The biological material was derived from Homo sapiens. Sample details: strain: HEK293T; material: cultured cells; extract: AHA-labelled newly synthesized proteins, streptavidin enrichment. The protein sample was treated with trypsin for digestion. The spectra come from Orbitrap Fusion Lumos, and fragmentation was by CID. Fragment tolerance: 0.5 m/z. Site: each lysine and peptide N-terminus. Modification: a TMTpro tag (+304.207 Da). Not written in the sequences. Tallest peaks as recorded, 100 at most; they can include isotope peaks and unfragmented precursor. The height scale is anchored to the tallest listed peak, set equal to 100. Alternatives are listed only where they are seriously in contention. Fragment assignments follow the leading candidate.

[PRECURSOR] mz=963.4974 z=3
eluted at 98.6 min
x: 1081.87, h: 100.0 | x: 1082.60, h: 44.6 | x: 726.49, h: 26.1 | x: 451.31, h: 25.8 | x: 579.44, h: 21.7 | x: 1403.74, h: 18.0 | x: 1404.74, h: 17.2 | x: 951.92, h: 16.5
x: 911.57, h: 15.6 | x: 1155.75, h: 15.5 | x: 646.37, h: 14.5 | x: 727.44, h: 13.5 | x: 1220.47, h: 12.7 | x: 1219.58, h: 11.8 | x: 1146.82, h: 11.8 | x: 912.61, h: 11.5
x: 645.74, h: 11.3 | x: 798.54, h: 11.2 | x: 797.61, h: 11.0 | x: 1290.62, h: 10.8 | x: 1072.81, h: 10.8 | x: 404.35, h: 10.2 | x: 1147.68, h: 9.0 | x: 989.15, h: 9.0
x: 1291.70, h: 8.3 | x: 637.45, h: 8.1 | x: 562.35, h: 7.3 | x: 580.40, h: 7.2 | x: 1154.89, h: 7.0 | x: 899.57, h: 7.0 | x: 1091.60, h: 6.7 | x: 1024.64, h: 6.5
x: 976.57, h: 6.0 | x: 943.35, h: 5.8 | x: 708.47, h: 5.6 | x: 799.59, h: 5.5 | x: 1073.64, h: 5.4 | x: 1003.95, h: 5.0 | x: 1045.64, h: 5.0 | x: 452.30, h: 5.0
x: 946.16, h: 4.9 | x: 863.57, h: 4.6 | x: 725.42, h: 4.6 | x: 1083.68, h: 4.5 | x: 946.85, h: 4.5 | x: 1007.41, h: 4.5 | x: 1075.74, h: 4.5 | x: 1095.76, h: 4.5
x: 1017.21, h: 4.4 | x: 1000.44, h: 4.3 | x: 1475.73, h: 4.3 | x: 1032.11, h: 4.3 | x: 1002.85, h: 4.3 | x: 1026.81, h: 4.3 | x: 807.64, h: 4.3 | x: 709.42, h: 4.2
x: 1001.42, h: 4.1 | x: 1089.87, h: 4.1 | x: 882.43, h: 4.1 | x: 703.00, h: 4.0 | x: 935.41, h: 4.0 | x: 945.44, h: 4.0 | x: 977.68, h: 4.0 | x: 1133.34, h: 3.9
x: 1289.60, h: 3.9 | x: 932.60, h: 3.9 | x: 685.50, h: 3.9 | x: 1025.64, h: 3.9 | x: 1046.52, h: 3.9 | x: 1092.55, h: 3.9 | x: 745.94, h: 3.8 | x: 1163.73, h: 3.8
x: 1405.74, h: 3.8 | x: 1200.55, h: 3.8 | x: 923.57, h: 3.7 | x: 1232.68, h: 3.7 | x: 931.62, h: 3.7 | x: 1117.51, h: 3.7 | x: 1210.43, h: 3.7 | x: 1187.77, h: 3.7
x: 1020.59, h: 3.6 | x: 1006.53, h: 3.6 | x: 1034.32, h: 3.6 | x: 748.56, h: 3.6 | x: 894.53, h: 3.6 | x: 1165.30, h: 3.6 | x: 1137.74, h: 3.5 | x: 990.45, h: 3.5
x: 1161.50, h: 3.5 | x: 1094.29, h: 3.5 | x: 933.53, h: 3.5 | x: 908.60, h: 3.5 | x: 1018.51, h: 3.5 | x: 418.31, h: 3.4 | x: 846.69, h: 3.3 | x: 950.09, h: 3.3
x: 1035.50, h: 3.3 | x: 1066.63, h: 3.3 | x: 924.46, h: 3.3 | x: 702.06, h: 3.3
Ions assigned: 418.31 b1, 451.31 y1, 452.30 y1 13C, 562.35 y2-NH3, 579.44 y2, 580.40 y2 13C, 708.47 y3-H2O, 726.49 y3, 727.44 y3 13C, 745.94 b11 2+, 748.56 b4, 797.61 y4, 863.57 b5, 894.53 y5-NH3, 911.57 y5, 912.61 y5 13C, 976.57 b6, 977.68 b6 13C, 989.15 b15 2+, 1024.64 y6, 1025.64 y6 13C, 1072.81 b17-H2O 2+, 1081.87 b17 2+, 1091.60 b7, 1092.55 b7 13C, 1219.58 b8 or b19 2+, 1290.62 b9, 1291.70 b9 13C, 1403.74 b10, 1404.74 b10 13C
Top candidate: LSDQDLDQALSDEELNAFQK with an M+1 precursor (confidence 50%); or LSDQDLDQ(+0.98)ALSDEELNAFQK (confidence 35%); or another sequence or form (confidence 15%)
Deamidation and a 13C precursor both add about 1 Da.
Observed mass: 2887.470 Da (M+1 peak)